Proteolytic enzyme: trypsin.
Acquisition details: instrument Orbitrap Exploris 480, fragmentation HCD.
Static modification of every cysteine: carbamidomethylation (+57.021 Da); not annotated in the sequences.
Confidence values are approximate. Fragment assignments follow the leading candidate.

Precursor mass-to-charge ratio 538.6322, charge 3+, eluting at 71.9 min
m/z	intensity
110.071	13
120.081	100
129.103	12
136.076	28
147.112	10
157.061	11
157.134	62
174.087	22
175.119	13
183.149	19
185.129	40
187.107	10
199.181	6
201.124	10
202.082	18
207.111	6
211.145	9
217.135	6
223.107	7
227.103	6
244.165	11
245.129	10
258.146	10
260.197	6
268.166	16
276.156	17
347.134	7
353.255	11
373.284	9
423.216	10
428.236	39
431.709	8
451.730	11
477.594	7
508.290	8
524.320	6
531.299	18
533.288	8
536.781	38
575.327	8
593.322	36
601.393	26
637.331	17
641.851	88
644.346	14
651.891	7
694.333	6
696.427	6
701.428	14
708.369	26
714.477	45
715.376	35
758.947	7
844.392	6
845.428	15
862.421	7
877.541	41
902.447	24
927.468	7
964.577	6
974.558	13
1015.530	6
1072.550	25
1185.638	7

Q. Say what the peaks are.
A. [(175.12, "y1+ +R"), (637.33, "y5+"), (708.37, "y6+ +A"), (845.43, "y7+ +H"), (423.22, "y7++"), (902.45, "y8+ +G"), (451.73, "y8++"), (1015.53, "y9+ +L"), (1072.55, "y10+ +G"), (536.78, "y10++"), (1185.64, "y11+ +L"), (593.32, "y11++"), (641.85, "y12++ +P"), (428.24, "y12+++"), (715.38, "y13++ +F"), (185.13, "b2+ +AL"), (524.32, "b5-H2O+"), (157.13, "a2+"), (183.15, "int(PL-CO)"), (211.15, "int(PL)"), (217.14, "int(FP-CO)"), (245.13, "int(FP)"), (268.17, "int(PLG)"), (575.33, "int(PLGLGH)"), (110.07, "H immonium"), (120.08, "F immonium"), (136.08, "Y immonium")]

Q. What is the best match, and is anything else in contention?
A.
- ALFPLGLGHAAEYVR (99%)